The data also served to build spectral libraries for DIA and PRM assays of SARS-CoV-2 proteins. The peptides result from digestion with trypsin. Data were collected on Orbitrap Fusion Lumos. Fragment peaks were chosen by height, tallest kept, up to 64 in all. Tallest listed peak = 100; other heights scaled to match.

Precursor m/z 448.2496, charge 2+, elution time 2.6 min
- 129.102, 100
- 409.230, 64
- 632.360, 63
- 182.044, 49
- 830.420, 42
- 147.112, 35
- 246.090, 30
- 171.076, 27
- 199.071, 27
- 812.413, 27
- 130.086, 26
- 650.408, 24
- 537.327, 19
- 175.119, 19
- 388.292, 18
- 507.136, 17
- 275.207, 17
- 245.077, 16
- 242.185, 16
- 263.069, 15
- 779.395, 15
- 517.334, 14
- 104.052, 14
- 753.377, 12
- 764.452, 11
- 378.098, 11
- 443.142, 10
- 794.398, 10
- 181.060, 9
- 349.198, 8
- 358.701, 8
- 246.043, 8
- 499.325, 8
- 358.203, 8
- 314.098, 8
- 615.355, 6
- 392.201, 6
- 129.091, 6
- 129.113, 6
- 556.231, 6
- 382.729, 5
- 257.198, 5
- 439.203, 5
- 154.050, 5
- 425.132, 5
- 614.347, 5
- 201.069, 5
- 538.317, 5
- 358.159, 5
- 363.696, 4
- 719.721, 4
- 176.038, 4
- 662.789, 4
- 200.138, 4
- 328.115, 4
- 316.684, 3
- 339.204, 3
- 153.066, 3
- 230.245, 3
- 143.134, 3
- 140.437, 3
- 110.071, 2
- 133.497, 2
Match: MNLKPHR
Est. probability: 95%
Next best: nothing close
Modifications: none
Elemental formula: C38H66N14O9S
Error: -1.3 ppm
Bond coverage: 5 of 6
Observed mass: 894.485 Da
Fragment ions:
imm. M	104.052
imm. H	110.071
imm. R	129.113
y1	175.119
b2	246.090
y6 2+	382.729
y3-NH3	392.201
y3	409.230
y4	537.327
y5	650.408
y6	764.452
Likely interfering peptide: DM[Oxidation]DELKK, charge 2, m/z 447.71; its peaks: y1 147.112, b2 263.069, y2 275.207, b3 378.098, y3 388.292, b4 507.136, y4 517.334, y5 632.360, y6 779.395